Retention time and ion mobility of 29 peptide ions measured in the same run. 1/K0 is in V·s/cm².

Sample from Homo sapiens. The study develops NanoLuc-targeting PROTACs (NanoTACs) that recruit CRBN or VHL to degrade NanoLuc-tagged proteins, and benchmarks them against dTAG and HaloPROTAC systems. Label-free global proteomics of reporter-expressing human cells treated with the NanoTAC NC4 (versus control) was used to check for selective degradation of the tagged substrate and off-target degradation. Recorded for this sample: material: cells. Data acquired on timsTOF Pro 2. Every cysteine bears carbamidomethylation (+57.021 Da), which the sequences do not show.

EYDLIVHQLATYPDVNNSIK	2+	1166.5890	92.7	1.267
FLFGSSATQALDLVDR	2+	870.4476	103.0	1.074
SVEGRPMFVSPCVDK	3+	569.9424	59.3	0.788
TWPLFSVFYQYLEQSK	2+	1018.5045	118.2	1.148
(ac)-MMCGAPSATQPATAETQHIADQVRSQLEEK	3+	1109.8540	97.0	1.096
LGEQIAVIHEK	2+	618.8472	52.0	0.927
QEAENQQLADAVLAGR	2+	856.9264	73.5	1.050
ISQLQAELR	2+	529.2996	52.5	0.833
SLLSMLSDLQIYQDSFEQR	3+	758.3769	114.6	0.930
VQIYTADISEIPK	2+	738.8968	82.6	1.010
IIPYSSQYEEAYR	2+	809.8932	68.9	1.038
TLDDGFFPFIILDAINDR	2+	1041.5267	118.7	1.170
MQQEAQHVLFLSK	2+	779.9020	61.6	1.019
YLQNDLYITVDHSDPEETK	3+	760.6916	75.6	1.008
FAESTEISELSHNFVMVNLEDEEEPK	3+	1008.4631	103.1	1.027
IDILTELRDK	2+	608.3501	77.4	0.920
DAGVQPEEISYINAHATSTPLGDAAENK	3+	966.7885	85.2	1.012
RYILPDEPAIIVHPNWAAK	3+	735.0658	88.9	0.994
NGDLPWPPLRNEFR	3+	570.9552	88.5	0.797
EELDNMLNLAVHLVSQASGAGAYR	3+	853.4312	115.2	0.961
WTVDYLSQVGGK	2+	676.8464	83.6	0.933
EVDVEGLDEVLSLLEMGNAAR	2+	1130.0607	118.3	1.197
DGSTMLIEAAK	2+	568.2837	62.2	0.872
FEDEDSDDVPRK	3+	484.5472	38.0	0.766
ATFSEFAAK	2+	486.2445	52.3	0.781
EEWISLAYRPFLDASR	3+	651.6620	100.3	0.858
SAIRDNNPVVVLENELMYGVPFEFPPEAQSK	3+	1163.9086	115.5	1.088
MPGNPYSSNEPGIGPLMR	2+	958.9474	84.4	1.067
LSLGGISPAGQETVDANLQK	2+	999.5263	82.9	1.109